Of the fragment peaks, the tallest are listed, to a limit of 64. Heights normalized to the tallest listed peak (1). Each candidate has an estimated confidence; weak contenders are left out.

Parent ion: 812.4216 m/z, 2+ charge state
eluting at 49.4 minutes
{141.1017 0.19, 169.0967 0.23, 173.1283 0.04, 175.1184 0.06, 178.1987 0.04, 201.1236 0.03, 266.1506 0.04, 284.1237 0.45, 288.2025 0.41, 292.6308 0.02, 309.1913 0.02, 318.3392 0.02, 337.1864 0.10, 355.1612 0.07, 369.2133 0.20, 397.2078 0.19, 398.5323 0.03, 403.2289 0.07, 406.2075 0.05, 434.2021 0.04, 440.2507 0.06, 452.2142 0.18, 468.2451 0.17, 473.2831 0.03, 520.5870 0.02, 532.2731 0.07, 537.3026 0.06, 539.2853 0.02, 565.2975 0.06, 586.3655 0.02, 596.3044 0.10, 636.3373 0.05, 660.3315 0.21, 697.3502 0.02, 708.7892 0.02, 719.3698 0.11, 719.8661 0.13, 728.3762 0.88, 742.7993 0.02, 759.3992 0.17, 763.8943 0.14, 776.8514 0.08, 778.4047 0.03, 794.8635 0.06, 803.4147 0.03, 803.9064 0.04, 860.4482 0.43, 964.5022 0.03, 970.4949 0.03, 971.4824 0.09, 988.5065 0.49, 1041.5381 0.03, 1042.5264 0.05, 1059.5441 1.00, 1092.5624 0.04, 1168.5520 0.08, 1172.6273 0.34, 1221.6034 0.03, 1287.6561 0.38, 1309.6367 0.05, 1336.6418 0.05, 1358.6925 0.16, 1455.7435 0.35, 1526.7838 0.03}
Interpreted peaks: y1 = 175.1184, y2 = 288.2025, y3 = 403.2289, y4 = 532.2731, y5 = 660.3315, y6 = 759.3992, y7 = 860.4482, y8 = 988.5065, y9 = 1059.5441, y10 = 1172.6273, y11 = 1287.6561, y12 = 1358.6925, y13 = 1455.7435, y13(2+) = 728.3762, y14 = 1526.7838, y14(2+) = 763.8943, b2 = 169.0967, b3 = 266.1506, b4 = 337.1864, b5 = 452.2142, b6 = 565.2975, b7 = 636.3373, b10 = 964.5022, b11 = 1092.5624, b12 = 1221.6034, b13 = 1336.6418, y8-H2O = 970.4949, y8-NH3 = 971.4824, y9-H2O = 1041.5381, y9-NH3 = 1042.5264, y13-H2O(2+) = 719.3698, y13-NH3(2+) = 719.8661, b5-H2O = 434.2021, a2 = 141.1017, a4 = 309.1913, a6 = 537.3026, prec-H2O(2+) = 803.4147, prec-NH3(2+) = 803.9064, internal TV-CO = 173.1283, internal TV = 201.1236, internal PAD = 284.1237, internal APAD = 355.1612, internal PADI = 397.2078, internal PADIA = 468.2451, internal PADIAQ = 596.3044
Best candidate: PAPADIAQTVQEDLR (99%)
Formula: C69H114N20O25
Matched intensity: 90%
Protein match: Ras GTPase-activating protein-binding protein 1 (G3BP1, Q13283)
Protein positions: 233-247
Residues the ladder does not order: none

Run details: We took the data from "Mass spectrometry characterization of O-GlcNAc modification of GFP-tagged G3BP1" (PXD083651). The study's record names Homo sapiens and Rattus norvegicus. The sample: strain: H9c2; material: cardiomyoblast cells, GFP-Trap eluate gel band; genotype: overexpression of human EGFP-G3BP1 (adenovirus); dose: MOI 50; time: 24 h after transduction; medium: DMEM with 10% fetal bovine serum; extract: GFP-Trap pull-down, in-gel trypsin digest; fraction: gel bands a-b (~79 kDa doublet). The digestion used trypsin. How were the spectra acquired? On Orbitrap Fusion Lumos, using HCD.